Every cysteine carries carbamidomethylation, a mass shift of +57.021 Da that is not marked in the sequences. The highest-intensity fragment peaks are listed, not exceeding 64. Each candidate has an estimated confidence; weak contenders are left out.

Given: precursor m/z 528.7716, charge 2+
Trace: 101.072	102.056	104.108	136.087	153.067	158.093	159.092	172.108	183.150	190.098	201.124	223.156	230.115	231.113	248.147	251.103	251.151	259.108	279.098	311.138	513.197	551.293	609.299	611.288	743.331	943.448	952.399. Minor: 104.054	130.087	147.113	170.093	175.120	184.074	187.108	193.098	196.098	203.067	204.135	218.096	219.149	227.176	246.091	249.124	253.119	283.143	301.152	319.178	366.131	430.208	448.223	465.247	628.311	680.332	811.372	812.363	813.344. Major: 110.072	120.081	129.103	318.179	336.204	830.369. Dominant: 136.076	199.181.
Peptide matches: {"LISDYFNGK": "99%"}
Molecular formula: C49H73N11O15 | Calculated monoisotopic mass: 1055.5288 Da | Matched intensity: 64% | Backbone bonds with an ion: 8 of 8 | Protein match: Heat shock 70 kDa protein (hsps-1, Q01233) | Location: 347-355 | Neutral mass: 1055.529 Da | Residues whose order the peaks leave open: none
Peak annotations:
m/z 120.081: imm(F)
m/z 129.103: y_1-H2O+
m/z 130.087: y_1-NH3+
m/z 136.076: imm(Y)
m/z 147.113: y_1+
m/z 187.108: y_2-NH3+
m/z 199.181: a_2+
m/z 201.124: internal IS
m/z 203.067: internal SD
m/z 204.135: y_2+
m/z 227.176: b_2+
m/z 251.103: internal DY-CO
m/z 279.098: internal DY
m/z 283.143: internal YF-CO
m/z 301.152: y_3-NH3+
m/z 311.138: internal YF
m/z 318.179: y_3+
m/z 366.131: internal SDY
m/z 448.223: y_4-NH3+
m/z 465.247: y_4+
m/z 513.197: internal SDYF
m/z 611.288: y_5-NH3+
m/z 628.311: y_5+
m/z 743.331: y_6+
m/z 812.363: y_7-H2O+
m/z 813.344: y_7-NH3+
m/z 830.369: y_7+
m/z 943.448: y_8+

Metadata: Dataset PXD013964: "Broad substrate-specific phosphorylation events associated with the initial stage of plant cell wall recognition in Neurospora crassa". Origin (species): Neurospora crassa. Proteolytic enzyme: trypsin. What were the spectra measured on? Q Exactive.